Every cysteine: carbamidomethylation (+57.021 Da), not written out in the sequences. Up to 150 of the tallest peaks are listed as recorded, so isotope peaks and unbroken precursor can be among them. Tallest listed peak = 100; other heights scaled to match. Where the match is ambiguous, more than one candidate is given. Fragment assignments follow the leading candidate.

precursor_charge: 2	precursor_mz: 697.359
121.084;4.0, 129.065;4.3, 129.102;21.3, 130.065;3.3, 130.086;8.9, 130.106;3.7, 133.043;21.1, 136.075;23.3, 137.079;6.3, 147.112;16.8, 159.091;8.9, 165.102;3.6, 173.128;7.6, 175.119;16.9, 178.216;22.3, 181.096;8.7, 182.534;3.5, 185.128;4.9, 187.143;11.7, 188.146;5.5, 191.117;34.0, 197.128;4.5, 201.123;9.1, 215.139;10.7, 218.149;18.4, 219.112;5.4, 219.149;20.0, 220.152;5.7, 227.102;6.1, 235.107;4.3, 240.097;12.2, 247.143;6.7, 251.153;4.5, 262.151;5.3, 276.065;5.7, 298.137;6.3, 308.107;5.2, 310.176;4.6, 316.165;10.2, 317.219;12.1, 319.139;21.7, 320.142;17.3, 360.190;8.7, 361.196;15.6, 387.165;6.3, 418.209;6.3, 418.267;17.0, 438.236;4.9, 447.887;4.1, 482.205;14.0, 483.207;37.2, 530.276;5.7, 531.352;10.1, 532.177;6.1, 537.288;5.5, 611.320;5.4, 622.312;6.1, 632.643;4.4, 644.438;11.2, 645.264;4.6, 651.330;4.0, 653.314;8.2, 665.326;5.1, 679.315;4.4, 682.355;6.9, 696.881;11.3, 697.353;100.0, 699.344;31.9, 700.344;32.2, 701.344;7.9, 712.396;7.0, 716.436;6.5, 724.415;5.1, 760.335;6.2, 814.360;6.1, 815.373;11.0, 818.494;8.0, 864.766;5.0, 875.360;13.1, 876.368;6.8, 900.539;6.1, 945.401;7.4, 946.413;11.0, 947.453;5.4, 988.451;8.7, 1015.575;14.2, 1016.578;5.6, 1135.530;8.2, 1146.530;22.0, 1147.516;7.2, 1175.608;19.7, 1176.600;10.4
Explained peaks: 129.102 y1-H2O; 130.086 y1-NH3; 130.106 y1-H2O isotope; 133.043 Imm-C(cam); 147.112 y1; 191.117 a2; 201.123 y2-NH3; 218.149 y2; 219.112 b2; 317.219 y3; 418.267 y4; 531.352 y5; 532.177 internal CDQQ; 644.438 y6; 900.539 y8; 1015.575 y9; 1016.578 y9 isotope; 1175.608 y10
Leading candidate: AFCDQQLLTVAK [0.99]
Molecular formula: C61H100N16O19S
Monoisotopic mass: 1392.7071 Da
Intensity explained: 24%
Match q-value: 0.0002
Protein match: Glutamyl-tRNA(Gln) amidotransferase subunit A, mitochondrial (QRSL1, Q9H0R6)
Organism: Homo sapiens
Neutral mass: 1392.703 Da
Stretches of unproven order: A1-F2

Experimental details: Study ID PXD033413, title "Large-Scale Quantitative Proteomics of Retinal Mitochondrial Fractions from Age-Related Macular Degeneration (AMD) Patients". Biological source: Homo sapiens. Sample conditions: material: retinal pigment epithelium, organelle-enriched fraction; clinical group: early AMD (Minnesota Grading System stage 2). The enzyme used for digestion was trypsin. Mass spectrometer used: Orbitrap Fusion Lumos.